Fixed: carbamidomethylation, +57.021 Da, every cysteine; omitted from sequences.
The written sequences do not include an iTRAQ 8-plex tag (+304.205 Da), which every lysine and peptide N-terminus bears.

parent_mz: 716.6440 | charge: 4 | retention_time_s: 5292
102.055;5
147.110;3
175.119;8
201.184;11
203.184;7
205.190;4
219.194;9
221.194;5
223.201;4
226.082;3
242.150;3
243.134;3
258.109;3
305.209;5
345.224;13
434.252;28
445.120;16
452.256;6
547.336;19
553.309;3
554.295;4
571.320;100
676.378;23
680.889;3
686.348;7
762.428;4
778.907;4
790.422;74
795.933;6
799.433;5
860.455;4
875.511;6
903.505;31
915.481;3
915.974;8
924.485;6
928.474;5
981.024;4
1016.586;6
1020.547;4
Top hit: ELENIIQETEKELDPEGLR
Confidence: high, 99%
Calculated monoisotopic mass: 2862.5436 Da; Mass error: +1.2 ppm; Matched intensity: 84%; Bonds covered: 15 of 18; Precursor neutral mass: 2862.547 Da
Peak annotations:
102.055: imm(E)
175.119: y1
242.150: internal IQ
243.134: internal LE
258.109: internal QE
305.209: cleaved tag
345.224: y3
434.252: b1
547.336: b2
553.309: y5-H2O
554.295: y5-NH3
571.320: y5
676.378: b3
680.889: y9^2
686.348: y6
762.428: a4
790.422: b4
795.933: y11^2
799.433: y7
860.455: y12^2
875.511: a5
903.505: b5
915.481: y13-H2O^2
915.974: y13-NH3^2
924.485: y13^2
928.474: y8
981.024: y14^2
1016.586: b6

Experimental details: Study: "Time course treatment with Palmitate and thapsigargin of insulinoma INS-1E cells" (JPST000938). In terms of species, the sample is from Rattus rattus. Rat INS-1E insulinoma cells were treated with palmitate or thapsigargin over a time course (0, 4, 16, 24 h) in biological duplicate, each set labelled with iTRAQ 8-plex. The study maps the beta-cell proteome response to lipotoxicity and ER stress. Recorded for this sample: material: INS-1E insulinoma cells; strain: INS-1E. The sample was digested using trypsin. Spectra were recorded on LTQ Orbitrap Velos using HCD fragmentation.